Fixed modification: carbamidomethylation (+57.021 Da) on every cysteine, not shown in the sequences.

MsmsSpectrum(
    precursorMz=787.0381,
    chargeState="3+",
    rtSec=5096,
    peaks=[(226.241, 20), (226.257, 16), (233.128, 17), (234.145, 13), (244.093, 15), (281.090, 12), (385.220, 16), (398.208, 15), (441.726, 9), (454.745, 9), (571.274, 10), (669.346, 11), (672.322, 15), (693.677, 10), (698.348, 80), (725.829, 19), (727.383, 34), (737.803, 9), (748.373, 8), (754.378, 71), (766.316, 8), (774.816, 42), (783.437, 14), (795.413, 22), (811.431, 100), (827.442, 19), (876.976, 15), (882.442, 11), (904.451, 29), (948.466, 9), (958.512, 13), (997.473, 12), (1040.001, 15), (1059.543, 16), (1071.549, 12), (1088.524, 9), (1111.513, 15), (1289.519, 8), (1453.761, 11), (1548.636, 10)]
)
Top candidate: LS[Phospho]PSSPLATSNLNDSPLSDHAR (likely, 80%); LSPSS[Phospho]PLATSNLNDSPLSDHAR (long shot, 10%)
The doubt is over which residue is modified.
Assignments, taking the likeliest candidate:
698.348	y6
754.378	prec-H3PO4^3
904.451	y17^2
795.413	y7
398.208	y7^2
1040.001	y20^2
1111.513	y10
281.090	b2
997.473	y9
882.442	y8
693.677	y20^3
441.726	y8^2

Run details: In terms of species, the sample is from Arabidopsis thaliana. Conditions of this sample: strain: Col-0; genotype: wild type; material: root; treatment: abscisic acid (ABA); dose: 50 µM; time: 0 min; extract: phosphopeptide enrichment (HAMMOC). enzyme=trypsin. Instrument: Q Exactive; fragmentation: HCD.